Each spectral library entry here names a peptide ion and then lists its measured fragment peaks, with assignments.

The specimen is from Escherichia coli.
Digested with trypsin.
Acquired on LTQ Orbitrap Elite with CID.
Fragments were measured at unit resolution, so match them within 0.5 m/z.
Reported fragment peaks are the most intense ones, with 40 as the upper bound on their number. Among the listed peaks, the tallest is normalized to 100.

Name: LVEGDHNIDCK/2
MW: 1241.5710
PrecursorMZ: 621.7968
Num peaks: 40
185.11 21 a2
212.95 11 b2
249.95 77 y2
250.85 11
342.05 14 b3
365.16 12 y6^2+ or y3
451.07 10 y8^2+
478.10 13 y4
506.62 58
515.60 79 y9^2+
516.23 12
522.29 10
565.26 36 y10^2+
576.19 10
577.20 14
578.33 18
591.30 16
592.08 20 y5
593.43 12
603.19 43
604.19 58
605.05 15
612.11 11
612.91 42 parent-H2O^2+
651.31 11 b6
729.20 22 y6
730.11 11 y6 iso1
763.30 13
781.32 16
806.37 11
844.36 14
878.16 22 b8
879.38 10
901.24 51 y8
902.19 22 y8 iso1
993.28 100 b9
994.24 56 b9 iso1
1012.23 19 y9-H2O
1030.24 78 y9
1031.38 35 y9 iso1
Posterior probability: 0.99

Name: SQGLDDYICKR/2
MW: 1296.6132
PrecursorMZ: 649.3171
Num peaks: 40
215.88 28 b2
272.94 37 b3
358.03 14 a4
389.02 10 y3-NH3
391.12 10
406.08 37 y3
484.05 9 b5-NH3
501.10 17 b5
502.12 9
505.17 14
519.17 29 y4
520.18 13 y4 iso1
541.78 95 y9^2+
557.11 9
587.20 10
597.29 25
598.21 10
605.28 17
614.15 23
616.11 18 b6
617.09 14
622.67 63
623.29 32
630.10 11
631.24 46
632.17 29
640.52 65 parent-H2O^2+
682.27 76 y5
683.25 22 y5 iso1
723.19 14
797.24 63 y6
798.26 26 y6 iso1
837.20 15
912.27 88 y7
913.26 39 y7 iso1
966.35 9
1025.37 13 y8
1082.36 100 y9
1083.36 46 y9 iso1
1113.48 10
Posterior probability: 0.99